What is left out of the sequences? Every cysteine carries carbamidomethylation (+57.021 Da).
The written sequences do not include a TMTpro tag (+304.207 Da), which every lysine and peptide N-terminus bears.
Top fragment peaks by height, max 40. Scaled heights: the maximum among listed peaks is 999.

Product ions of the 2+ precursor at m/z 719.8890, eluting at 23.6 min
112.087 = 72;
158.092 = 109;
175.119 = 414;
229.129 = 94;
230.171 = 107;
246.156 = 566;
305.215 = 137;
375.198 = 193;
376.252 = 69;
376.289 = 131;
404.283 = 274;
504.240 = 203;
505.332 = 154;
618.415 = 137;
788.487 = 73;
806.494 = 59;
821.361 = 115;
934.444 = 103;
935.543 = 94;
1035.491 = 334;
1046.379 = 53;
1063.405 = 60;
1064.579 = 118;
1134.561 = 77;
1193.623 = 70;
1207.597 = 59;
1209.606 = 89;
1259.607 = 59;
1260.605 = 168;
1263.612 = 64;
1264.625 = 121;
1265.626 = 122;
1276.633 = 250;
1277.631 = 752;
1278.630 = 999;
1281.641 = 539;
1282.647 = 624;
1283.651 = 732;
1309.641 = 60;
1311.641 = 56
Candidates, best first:
* VTLTSEEEAR (secure)
Modifications: only the fixed ones
Calculated mass: 1437.7636 Da
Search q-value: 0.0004
Protein: L-lactate dehydrogenase A chain (LDHA, P00338)
Stretches of unproven order: T4-S5
Peak labels:
112.087  R-17 immonium
158.092  y1-17
175.119  y1
229.129  y2-17
246.156  y2
305.215  whole tag
375.198  y3
376.289  a1
404.283  b1
504.240  y4
505.332  b2
618.415  b3
788.487  b5-18
806.494  b5
821.361  y7
934.444  y8
935.543  b6
1035.491  y9
1064.579  b7
1193.623  b8

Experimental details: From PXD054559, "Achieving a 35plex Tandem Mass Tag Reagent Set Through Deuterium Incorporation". Sample origin: Homo sapiens. Conditions of this sample: material: cells. Enzyme used for proteolysis: trypsin. Fragmentation type: HCD.